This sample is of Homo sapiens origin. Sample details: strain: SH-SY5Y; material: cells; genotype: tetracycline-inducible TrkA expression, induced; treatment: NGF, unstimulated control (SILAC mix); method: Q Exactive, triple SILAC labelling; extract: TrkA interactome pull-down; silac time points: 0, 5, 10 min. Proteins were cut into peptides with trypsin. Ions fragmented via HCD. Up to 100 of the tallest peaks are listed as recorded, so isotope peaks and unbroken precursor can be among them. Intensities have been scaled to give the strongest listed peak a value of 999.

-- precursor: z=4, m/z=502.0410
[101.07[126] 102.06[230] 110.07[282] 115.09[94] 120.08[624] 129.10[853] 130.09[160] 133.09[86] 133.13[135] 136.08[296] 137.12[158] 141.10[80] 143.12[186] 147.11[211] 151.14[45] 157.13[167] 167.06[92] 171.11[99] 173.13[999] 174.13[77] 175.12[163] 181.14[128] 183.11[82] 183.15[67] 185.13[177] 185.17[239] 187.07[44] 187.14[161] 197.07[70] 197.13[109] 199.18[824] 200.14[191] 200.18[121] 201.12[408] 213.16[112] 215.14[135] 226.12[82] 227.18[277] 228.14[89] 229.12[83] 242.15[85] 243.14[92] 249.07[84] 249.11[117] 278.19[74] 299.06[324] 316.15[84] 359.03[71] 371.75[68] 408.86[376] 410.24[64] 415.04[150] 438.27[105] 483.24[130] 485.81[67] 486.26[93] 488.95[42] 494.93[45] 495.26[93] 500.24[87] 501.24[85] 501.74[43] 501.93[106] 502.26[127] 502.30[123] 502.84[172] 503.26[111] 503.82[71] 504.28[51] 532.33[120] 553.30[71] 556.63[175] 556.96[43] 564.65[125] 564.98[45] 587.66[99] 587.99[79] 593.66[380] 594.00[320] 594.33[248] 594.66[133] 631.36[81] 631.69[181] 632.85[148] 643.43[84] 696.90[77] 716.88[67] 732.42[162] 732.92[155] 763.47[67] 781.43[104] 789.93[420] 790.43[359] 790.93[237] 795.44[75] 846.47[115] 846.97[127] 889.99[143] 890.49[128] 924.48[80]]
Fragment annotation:
147.11 → y_1
438.27 → y_3
553.30 → y_4
795.44 → y_6
924.48 → y_7
632.85 → y_10²⁺
696.90 → y_11²⁺
732.42 → y_12²⁺
789.93 → y_13²⁺
846.47 → y_14²⁺
564.65 → y_14³⁺
889.99 → y_15²⁺
593.66 → y_15³⁺
631.36 → y_16³⁺
227.18 → b_2
129.10 → y_1-H2O
130.09 → y_1-NH3
781.43 → y_13-NH3²⁺
532.33 → b_10-H2O²⁺
199.18 → a_2
316.15 → int(SLD)
102.06 → immonium E
136.08 → immonium Y
200.18 → a_2 isotope
564.98 → y_14³⁺ isotope
594.00 → y_15³⁺ isotope
594.33 → y_15³⁺ 2nd isotope
594.66 → y_15³⁺ 3rd isotope
631.69 → y_16³⁺ isotope
732.92 → y_12²⁺ isotope
790.43 → y_13²⁺ isotope
790.93 → y_13²⁺ 2nd isotope
846.97 → y_14²⁺ isotope
890.49 → y_15²⁺ isotope
Sequences that fit:
1. IISLDAKLNLENKDYKK: very high
Elemental formula: C90H153N23O28
Calculated mass: 2004.1255 Da
Precursor error: +4.7 ppm
Intensity explained: 44%
Bond coverage: 12 of 16
Protein match: Bifunctional glutamate/proline--tRNA ligase (EPRS1, P07814)
Protein's organism: Homo sapiens
Observed mass: 2004.135 Da
Stretches of unproven order: L8-L10, N12-K13, Y15-K16